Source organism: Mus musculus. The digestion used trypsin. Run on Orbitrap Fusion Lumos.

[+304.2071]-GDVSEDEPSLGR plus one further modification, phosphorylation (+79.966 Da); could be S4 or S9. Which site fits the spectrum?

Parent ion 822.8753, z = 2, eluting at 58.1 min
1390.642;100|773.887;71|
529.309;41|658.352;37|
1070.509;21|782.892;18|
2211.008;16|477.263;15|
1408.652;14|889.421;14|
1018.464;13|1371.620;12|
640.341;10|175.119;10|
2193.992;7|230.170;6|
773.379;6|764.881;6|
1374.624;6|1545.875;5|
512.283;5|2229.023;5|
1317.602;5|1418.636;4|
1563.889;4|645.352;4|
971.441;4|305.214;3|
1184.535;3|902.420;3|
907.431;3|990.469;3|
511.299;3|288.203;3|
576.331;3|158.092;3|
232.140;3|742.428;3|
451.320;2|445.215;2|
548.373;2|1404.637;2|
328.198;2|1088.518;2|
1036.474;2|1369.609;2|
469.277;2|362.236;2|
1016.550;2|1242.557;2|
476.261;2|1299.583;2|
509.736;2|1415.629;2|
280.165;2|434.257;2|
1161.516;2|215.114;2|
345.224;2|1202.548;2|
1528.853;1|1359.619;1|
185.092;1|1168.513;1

When tested against y5 at 529.309, y6 at 658.352 and y7 at 773.379, the placement at S4 holds and the placement at S9 does not. site: S4 | peptide: [+304.2071]-GDVS[+79.9663]EDEPSLGR.

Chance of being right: 0.99
Fragment assignments: y1-NH3 158.09, y1 175.12, internal PS 185.09, y2-NH3 215.11, y2 232.14, intact tag 305.21, y3-NH3 328.20, y3 345.22, b1 362.24, b2 477.26, y5-H2O 511.30, y5-NH3 512.28, y5 529.31, b3 576.33, y6-H2O 640.34, b4-H3PO4 645.35, y6 658.35, y7 773.38, precursor-H3PO4^2+ 773.89, b6-H3PO4 889.42, y8 902.42, y9-H3PO4 971.44, b7-H3PO4 1018.46, y10-H3PO4 1070.51, b9-H3PO4 1202.55